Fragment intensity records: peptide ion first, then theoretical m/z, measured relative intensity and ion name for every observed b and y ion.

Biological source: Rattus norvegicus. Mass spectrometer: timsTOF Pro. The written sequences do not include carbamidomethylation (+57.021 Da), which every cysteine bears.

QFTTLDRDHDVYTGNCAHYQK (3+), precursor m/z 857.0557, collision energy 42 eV
276.134	45	b2
438.235	41	y3
539.740	100	y9 2+
575.294	21	y4
615.281	64	b10 2+
621.272	46	y10 2+
664.815	91	b11 2+
670.806	53	y11 2+
728.320	40	y12 2+
796.849	74	y13 2+
806.361	41	y6
920.404	24	y7
932.413	74	y15 2+
977.426	26	y8
977.469	55	b8
1078.474	15	y9
1147.516	61	y19 2+
1147.998	36	b19 2+
1241.537	75	y10

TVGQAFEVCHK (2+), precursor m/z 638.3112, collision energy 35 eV
258.145	100	b3
284.172	86	y2
444.202	57	y3
457.241	75	b5
543.271	71	y4
672.313	59	y5
819.382	67	y6
890.419	55	y7
1018.477	60	y8
1075.499	49	y9
1129.510	70	b10

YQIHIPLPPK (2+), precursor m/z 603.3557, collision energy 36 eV
244.166	28	y2
341.218	100	y3
454.302	19	y4
542.272	40	b4
551.355	29	y5
655.356	25	b5
664.439	20	y6
752.409	21	b6
801.498	28	y7
865.493	33	b7
914.582	19	y8
962.546	11	b8

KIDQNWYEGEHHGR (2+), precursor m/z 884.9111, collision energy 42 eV
485.272	100	b4
506.258	93	y4
692.322	57	y6
984.428	87	y8
1170.508	77	y9
1263.564	54	b10
1284.550	80	y10

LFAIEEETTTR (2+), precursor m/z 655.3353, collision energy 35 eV
332.197	100	b3
445.281	65	b4
478.262	59	y4
736.347	50	y6
865.390	50	y7
933.456	75	b8
978.474	46	y8
1049.511	82	y9
1196.579	52	y10

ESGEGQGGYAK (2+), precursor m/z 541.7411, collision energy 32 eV
217.082	12	b2
218.150	11	y2
274.103	18	b3
381.213	3	y3
403.146	8	b4
438.235	21	y4
495.256	83	y5
623.315	8	y6
645.247	12	b7
680.336	100	y7
809.379	17	y8
865.332	4	b9
866.400	50	y9
936.369	6	b10
953.432	14	y10

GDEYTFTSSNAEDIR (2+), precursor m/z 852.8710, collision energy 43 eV
288.203	90	y2
302.098	100	b3
465.162	45	b4
532.273	29	y4
566.209	46	b5
713.278	7	b6
717.353	76	y6
804.385	37	y7
891.417	28	y8
992.464	32	y9
1139.533	32	y10
1240.580	34	y11
1403.644	46	y12